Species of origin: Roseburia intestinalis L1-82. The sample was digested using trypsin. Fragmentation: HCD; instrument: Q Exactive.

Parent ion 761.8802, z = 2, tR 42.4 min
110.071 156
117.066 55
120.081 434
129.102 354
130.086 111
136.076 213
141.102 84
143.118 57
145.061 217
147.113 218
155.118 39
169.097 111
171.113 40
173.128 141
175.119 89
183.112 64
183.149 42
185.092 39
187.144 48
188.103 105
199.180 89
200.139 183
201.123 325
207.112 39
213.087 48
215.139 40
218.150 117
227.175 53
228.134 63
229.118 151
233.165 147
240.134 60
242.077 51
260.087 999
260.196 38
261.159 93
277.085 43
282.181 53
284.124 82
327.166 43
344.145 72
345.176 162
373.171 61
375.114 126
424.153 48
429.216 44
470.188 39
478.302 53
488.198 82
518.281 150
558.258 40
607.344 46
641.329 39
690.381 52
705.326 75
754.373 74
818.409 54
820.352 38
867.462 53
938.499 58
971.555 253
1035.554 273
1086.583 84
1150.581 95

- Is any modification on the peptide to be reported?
  Yes, report oxidation on M9.

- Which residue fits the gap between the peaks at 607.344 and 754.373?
  The gap is 147.029, which matches methionine (M) with oxidation, residue mass 147.035.

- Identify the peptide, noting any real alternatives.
  SGDIDPAIM(ox)EFIAK
Confidence: 99%

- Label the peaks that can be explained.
  y1 147.113, y2 218.150, y4 478.302, y5 607.344, y6 754.373, y7 867.462, y8 938.499, y9 1035.554, y9^2+ 518.281, y10 1150.581, b2 145.061, b3 260.087, b4 373.171, b5 488.198, y1-H2O 129.102, y1-NH3 130.086, y2-H2O 200.139, y2-NH3 201.123, y6-CH4SO 690.381, y9-CH4SO 971.555, y10-CH4SO 1086.583, b3-H2O 242.077, b5-H2O 470.188, a2 117.066, a4 345.176, internal-PA-CO 141.102, internal-PA 169.097, internal-DP-CO 185.092, internal-DP 213.087, internal-DI 229.118, internal-FI-CO 233.165, internal-FI 261.159, internal-M(ox)E 277.085, internal-PAI 282.181, internal-DPA 284.124, internal-DID 344.145, internal-M(ox)EF 424.153, internal-PAIM(ox) 429.216, internal-PAIM(ox)E 558.258, internal-PAIM(ox)EF 705.326, immonium F 120.081